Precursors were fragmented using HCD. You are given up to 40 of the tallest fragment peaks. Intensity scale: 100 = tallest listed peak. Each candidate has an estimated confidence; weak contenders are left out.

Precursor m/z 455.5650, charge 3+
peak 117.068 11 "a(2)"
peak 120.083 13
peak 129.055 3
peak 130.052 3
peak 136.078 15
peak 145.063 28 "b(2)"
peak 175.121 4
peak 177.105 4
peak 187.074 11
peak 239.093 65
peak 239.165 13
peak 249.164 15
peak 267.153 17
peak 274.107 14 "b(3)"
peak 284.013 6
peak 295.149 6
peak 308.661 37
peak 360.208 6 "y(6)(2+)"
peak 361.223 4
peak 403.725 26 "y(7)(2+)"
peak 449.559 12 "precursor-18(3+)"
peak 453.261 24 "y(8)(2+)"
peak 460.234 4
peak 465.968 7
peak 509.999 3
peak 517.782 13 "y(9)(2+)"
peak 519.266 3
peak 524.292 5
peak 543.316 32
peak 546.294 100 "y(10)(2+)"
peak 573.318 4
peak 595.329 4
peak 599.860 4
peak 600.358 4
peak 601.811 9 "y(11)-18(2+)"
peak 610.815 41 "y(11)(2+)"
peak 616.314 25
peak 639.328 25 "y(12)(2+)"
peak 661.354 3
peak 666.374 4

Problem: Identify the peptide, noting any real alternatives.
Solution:
  SGEGEVSGLM(ox)RKV (0.99)

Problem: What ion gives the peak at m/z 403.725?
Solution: The ion observed at m/z 403.725 is y(7)(2+). It represents the last 7 residues (SGLMRKV), charge 2+.